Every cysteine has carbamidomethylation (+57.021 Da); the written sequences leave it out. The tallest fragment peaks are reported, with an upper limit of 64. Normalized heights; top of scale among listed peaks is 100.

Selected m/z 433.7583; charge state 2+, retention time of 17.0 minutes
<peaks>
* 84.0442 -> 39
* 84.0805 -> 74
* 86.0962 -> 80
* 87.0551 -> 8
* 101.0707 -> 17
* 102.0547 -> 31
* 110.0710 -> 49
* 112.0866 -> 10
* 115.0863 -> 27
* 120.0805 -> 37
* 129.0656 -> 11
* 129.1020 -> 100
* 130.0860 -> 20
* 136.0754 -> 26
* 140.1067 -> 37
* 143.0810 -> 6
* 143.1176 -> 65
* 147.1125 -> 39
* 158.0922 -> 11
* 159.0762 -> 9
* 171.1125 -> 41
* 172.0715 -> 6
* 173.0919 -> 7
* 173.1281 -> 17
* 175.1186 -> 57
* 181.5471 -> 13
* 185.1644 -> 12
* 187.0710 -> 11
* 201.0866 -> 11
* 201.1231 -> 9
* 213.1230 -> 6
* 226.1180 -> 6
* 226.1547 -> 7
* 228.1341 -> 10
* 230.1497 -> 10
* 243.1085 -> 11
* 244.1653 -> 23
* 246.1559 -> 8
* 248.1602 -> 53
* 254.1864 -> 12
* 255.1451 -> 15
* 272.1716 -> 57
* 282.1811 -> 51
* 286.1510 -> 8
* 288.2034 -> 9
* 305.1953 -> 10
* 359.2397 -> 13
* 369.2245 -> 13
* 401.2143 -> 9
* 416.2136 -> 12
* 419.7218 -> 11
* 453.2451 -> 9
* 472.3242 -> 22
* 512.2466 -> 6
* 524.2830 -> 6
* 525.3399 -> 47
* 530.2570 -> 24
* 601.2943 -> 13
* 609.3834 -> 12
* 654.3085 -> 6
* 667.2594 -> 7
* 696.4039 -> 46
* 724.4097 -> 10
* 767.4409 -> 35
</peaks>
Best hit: VAGNPK(prop)PK
Chance of being right: 0.90
Modified residues: propionylation on K6
Formula: C39H67N11O11
Monoisotopic mass: 865.5022 Da
Precursor error: -0.1 ppm
Intensity explained: 36%
Bonds covered: 6 of 7
Protein's organism: Homo sapiens
Order not shown by the fragments: P5-K6
Annotated peaks:
<peaks>
* 84.0442 -> 39 [?]
* 84.0805 -> 74 [imm(K-NH3)]
* 86.0962 -> 80 [?]
* 87.0551 -> 8 [imm(N)]
* 101.0707 -> 17 [?]
* 102.0547 -> 31 [?]
* 110.0710 -> 49 [?]
* 112.0866 -> 10 [?]
* 115.0863 -> 27 [?]
* 120.0805 -> 37 [?]
* 129.0656 -> 11 [?]
* 129.1020 -> 100 [y1-H2O+]
* 130.0860 -> 20 [y1-NH3+]
* 136.0754 -> 26 [?]
* 140.1067 -> 37 [?]
* 143.0810 -> 6 [?]
* 143.1176 -> 65 [a2+]
* 147.1125 -> 39 [y1+]
* 158.0922 -> 11 [?]
* 159.0762 -> 9 [?]
* 171.1125 -> 41 [b2+]
* 172.0715 -> 6 [?]
* 173.0919 -> 7 [?]
* 173.1281 -> 17 [?]
* 175.1186 -> 57 [?]
* 181.5471 -> 13 [?]
* 185.1644 -> 12 [?]
* 187.0710 -> 11 [?]
* 201.0866 -> 11 [?]
* 201.1231 -> 9 [?]
* 213.1230 -> 6 [?]
* 226.1180 -> 6 [?]
* 226.1547 -> 7 [y2-H2O+]
* 228.1341 -> 10 [b3+]
* 230.1497 -> 10 [?]
* 243.1085 -> 11 [int AGN]
* 244.1653 -> 23 [y2+]
* 246.1559 -> 8 [?]
* 248.1602 -> 53 [?]
* 254.1864 -> 12 [?]
* 255.1451 -> 15 [?]
* 272.1716 -> 57 [?]
* 282.1811 -> 51 [?]
* 286.1510 -> 8 [?]
* 288.2034 -> 9 [?]
* 305.1953 -> 10 [?]
* 359.2397 -> 13 [?]
* 369.2245 -> 13 [?]
* 401.2143 -> 9 [?]
* 416.2136 -> 12 [?]
* 419.7218 -> 11 [?]
* 453.2451 -> 9 [int GNPK(prop)]
* 472.3242 -> 22 [?]
* 512.2466 -> 6 [?]
* 524.2830 -> 6 [?]
* 525.3399 -> 47 [y4+]
* 530.2570 -> 24 [?]
* 601.2943 -> 13 [?]
* 609.3834 -> 12 [?]
* 654.3085 -> 6 [?]
* 667.2594 -> 7 [?]
* 696.4039 -> 46 [y6+]
* 724.4097 -> 10 [?]
* 767.4409 -> 35 [y7+]
</peaks>

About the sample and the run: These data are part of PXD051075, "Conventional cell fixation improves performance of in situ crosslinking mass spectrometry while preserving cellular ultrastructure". The study covers Escherichia coli and Homo sapiens. Experimental condition: strain: A549; material: cells; treatment: no fixation; dose: 1 mM labeling reagent; time: 30 min labeling; medium: Ham's F-12K with 10% FBS. Protease: trypsin. Data were collected with HCD fragmentation on Orbitrap Eclipse.